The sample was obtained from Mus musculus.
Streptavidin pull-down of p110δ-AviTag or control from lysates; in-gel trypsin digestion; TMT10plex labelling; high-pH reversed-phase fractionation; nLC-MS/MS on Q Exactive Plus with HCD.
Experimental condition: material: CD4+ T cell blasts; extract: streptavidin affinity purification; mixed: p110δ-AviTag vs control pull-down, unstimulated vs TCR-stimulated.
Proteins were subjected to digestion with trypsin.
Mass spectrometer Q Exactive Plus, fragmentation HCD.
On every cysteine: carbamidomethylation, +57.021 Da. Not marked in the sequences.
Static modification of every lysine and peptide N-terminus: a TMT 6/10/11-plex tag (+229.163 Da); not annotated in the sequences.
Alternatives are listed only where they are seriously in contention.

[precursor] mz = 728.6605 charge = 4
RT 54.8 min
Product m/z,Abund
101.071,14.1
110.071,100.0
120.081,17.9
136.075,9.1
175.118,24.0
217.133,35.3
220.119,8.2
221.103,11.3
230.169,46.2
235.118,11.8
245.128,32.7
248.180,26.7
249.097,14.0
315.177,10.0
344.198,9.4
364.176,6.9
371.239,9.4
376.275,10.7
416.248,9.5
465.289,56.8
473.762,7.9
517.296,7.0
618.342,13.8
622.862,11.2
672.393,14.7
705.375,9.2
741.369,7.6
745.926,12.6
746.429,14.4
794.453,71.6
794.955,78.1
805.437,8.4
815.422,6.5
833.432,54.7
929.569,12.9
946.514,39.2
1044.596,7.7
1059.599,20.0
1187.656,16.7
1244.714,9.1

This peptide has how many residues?
A total of 21 residues.

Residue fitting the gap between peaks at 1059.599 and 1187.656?
Observed 128.057, residue mass 128.059, matched to glutamine (Q).

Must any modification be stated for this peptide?
No, none.

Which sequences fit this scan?
WTTSQLLQHPFVTVDSNKPVR
Certainty: 0.99

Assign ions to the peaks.
y1	175.12
y3	371.24
y6	929.57
y6++	465.29
y7	1044.60
y9	1244.71
y9++	622.86
y10++	672.39
y11++	745.93
y12++	794.45
b1	416.25
b2	517.30
b3	618.34
b4	705.38
b5	833.43
b6	946.51
b7	1059.60
b8	1187.66
b5-H2O	815.42
a5	805.44
int PF-CO	217.13
int HP	235.12
int PF	245.13
int PFV	344.20
Q immonium	101.07
H immonium	110.07
F immonium	120.08
cleaved tag	230.17
y11++ isotope	746.43
y12++ isotope	794.96